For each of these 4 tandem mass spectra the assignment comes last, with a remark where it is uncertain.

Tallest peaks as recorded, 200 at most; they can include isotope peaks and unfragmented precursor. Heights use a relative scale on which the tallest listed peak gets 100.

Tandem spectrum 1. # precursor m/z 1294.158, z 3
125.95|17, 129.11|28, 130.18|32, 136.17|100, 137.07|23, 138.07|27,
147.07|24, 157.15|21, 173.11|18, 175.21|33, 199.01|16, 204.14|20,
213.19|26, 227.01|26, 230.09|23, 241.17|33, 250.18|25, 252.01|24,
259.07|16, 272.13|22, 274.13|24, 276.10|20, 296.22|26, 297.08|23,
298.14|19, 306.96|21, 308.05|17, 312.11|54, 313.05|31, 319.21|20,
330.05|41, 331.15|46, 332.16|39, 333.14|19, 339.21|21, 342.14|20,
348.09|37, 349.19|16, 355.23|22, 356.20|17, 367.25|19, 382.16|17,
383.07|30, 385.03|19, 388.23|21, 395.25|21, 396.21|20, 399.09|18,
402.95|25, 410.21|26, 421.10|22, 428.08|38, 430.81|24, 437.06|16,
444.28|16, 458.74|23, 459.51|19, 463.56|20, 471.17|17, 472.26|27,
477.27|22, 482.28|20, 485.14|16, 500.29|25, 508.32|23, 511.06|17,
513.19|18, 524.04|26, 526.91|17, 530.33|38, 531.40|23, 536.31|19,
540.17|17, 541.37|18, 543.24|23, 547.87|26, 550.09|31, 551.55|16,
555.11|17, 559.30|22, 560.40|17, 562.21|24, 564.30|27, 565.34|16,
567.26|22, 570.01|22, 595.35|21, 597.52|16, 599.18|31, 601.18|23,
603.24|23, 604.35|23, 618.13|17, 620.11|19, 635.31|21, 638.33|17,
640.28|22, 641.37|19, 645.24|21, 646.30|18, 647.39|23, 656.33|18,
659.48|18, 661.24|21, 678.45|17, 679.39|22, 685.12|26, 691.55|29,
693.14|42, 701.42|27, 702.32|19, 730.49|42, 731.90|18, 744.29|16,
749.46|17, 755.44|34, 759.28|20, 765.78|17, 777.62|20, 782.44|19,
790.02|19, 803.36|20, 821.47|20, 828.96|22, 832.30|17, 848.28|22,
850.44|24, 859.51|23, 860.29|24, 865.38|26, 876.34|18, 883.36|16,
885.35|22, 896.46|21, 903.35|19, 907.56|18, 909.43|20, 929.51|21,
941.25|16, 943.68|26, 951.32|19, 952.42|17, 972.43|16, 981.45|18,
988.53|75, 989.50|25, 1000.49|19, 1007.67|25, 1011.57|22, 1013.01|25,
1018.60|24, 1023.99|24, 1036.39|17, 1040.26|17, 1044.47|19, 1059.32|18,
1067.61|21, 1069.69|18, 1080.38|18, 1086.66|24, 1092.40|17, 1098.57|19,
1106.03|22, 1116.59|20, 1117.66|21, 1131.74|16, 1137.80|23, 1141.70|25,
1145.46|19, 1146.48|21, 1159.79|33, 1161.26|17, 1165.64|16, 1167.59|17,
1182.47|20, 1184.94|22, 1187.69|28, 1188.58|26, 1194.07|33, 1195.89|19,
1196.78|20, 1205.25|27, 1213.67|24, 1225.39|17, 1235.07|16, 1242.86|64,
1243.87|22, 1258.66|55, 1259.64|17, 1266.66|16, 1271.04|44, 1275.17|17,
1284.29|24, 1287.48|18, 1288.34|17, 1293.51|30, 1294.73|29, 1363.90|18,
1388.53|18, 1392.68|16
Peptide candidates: unknown

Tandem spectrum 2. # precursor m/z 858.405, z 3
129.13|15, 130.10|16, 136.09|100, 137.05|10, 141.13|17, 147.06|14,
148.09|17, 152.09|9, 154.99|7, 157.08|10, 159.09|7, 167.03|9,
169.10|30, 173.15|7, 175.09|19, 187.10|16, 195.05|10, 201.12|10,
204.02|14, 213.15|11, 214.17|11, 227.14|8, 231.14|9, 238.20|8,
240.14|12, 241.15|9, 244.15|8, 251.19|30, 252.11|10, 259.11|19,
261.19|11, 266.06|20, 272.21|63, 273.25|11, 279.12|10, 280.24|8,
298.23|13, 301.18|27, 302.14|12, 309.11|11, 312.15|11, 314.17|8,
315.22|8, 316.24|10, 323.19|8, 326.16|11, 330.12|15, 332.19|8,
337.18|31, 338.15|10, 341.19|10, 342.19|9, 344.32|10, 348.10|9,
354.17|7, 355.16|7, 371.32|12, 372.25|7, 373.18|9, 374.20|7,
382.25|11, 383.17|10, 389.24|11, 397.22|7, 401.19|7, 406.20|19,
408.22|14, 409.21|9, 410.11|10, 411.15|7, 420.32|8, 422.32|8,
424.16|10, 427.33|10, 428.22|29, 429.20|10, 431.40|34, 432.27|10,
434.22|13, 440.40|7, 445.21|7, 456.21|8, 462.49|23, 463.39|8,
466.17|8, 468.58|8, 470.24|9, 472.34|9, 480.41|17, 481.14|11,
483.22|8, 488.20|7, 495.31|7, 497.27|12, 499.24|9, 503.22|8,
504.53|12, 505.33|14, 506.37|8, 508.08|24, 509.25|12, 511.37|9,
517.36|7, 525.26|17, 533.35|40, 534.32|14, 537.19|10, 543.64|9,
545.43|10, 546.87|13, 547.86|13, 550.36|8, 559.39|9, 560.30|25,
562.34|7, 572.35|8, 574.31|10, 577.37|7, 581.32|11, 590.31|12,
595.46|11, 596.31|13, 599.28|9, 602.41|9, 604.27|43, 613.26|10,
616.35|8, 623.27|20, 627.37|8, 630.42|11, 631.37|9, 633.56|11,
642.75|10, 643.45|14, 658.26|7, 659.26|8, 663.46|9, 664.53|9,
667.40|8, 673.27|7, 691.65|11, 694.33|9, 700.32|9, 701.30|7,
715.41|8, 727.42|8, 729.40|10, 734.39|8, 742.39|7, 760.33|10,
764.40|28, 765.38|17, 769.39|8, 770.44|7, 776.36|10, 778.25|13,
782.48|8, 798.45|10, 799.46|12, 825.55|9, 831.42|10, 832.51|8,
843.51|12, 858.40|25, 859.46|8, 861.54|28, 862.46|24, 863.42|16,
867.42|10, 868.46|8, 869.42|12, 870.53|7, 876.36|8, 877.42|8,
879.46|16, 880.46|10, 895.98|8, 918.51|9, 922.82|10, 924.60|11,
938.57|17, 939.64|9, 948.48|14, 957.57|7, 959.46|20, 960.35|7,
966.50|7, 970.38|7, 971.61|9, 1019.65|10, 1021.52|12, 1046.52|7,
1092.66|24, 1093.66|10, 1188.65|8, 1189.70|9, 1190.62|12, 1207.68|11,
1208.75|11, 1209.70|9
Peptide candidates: unknown

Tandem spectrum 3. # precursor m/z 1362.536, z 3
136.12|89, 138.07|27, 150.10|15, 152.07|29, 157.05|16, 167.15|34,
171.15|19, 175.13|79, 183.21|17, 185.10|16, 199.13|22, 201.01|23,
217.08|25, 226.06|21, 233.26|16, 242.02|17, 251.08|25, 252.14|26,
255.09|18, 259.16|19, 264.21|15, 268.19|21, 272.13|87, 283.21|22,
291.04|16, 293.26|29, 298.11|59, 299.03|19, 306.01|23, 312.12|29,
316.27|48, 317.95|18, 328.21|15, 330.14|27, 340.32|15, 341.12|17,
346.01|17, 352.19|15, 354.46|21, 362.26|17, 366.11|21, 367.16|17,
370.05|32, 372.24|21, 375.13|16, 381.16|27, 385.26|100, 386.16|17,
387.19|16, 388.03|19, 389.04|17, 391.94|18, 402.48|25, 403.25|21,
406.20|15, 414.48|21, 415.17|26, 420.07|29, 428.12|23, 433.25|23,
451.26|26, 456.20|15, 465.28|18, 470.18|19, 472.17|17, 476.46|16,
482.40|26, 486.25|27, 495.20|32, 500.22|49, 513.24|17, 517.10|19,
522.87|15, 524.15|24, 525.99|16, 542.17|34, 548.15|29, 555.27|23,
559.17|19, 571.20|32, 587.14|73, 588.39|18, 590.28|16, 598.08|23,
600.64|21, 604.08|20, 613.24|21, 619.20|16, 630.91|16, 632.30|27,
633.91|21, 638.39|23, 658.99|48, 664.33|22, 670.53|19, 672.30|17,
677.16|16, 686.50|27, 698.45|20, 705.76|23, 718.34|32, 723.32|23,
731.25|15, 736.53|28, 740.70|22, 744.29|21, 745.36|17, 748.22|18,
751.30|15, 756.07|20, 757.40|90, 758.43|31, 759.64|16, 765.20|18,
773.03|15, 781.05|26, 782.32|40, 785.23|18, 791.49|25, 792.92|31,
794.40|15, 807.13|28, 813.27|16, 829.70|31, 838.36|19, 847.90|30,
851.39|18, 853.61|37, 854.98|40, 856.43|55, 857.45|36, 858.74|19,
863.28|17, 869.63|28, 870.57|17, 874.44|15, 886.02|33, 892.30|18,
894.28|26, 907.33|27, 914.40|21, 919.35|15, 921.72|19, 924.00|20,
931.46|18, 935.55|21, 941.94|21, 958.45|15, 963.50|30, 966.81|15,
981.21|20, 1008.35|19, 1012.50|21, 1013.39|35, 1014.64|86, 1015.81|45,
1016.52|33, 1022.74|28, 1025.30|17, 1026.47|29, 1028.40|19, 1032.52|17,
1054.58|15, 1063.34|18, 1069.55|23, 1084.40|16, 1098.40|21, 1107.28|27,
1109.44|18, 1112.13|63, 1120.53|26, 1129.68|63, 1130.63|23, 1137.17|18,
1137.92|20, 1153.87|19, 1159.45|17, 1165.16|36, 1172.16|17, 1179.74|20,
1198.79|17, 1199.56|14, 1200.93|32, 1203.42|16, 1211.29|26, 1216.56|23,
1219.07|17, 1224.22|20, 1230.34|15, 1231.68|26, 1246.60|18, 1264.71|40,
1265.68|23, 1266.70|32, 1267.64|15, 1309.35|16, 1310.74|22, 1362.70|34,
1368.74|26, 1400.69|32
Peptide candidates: no reliable match

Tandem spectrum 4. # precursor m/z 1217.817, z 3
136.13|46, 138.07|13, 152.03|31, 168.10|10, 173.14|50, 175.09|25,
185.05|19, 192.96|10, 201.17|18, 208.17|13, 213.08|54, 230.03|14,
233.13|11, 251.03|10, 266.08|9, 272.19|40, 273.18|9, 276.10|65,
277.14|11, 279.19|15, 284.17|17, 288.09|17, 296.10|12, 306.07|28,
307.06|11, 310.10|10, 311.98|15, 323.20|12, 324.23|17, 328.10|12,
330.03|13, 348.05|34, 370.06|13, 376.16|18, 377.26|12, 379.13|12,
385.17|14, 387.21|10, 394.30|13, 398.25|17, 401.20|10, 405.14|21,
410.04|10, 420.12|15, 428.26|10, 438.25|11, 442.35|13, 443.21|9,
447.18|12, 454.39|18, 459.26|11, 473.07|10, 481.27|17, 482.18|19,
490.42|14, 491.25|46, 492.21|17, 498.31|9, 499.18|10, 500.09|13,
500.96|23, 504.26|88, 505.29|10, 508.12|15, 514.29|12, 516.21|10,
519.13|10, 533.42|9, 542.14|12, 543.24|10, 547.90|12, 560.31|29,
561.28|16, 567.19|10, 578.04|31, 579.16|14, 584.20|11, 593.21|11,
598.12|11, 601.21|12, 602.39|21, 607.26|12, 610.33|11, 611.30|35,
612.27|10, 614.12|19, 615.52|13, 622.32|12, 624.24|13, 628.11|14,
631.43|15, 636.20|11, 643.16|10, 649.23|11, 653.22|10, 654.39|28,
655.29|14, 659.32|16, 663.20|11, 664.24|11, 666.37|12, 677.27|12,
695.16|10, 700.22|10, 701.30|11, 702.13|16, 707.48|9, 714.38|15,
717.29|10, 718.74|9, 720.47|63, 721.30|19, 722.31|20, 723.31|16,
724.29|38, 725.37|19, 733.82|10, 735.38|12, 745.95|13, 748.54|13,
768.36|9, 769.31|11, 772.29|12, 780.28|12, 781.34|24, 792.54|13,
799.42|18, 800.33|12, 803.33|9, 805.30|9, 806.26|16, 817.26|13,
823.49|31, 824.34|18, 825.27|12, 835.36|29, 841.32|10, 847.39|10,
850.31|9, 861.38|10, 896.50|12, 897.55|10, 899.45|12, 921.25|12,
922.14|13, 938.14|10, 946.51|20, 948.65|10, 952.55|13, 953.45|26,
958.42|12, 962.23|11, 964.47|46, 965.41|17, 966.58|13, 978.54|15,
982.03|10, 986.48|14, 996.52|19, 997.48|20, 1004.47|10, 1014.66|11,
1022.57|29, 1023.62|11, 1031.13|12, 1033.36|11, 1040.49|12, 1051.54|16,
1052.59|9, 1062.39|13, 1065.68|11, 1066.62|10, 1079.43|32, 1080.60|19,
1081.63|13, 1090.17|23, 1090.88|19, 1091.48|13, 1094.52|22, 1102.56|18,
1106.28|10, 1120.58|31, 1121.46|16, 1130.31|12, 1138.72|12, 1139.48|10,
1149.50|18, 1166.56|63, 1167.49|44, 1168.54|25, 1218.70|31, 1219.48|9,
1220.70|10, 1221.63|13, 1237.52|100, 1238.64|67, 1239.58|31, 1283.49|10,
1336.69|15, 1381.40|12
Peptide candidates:
  TVSTQHS(ph)TESQDNDQPDYDSVASDEDTDVETR	40%
  TVSTQHSTES(ph)QDNDQPDYDSVASDEDTDVETR	15%
  TVSTQHST(ph)ESQDNDQPDYDSVASDEDTDVETR	15%
  TVSTQHSTESQDNDQPDYDS(ph)VASDEDTDVETR	10%
Positional isomers that this scan does not fully resolve.
Protein: ARF GTPase-activating protein GIT2 (Git2, Q9JLQ2); Protein positions: 374-405
Ion assignments, assuming the first:
* 175.09 = y1
* 276.10 = y2
* 405.14 = y3
* 504.26 = y4
* 720.47 = y6
* 835.36 = y7
* 964.47 = y8
* 1079.43 = y9
* 1166.56 = y10
* 1237.52 = y11
* 201.17 = b2
* 288.09 = b3
* 654.39 = b6
* 387.21 = y3-H2O
* 803.33 = b7-H2O
* 953.45 = b9-H3PO4
* 1033.36 = b9-H2O
* 1040.49 = b10-H3PO4
* 173.14 = a2
* 136.13 = imm. Y
* 505.29 = y4 isotope
* 655.29 = b6 isotope
* 721.30 = y6 isotope
* 965.41 = y8 isotope
* 1080.60 = y9 isotope
* 1167.49 = y10 isotope
* 1238.64 = y11 isotope

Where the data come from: Origin (species): Mus musculus. MS/MS acquired on Orbitrap Fusion Lumos. MS2 resolution: low (0.5 m/z tolerance).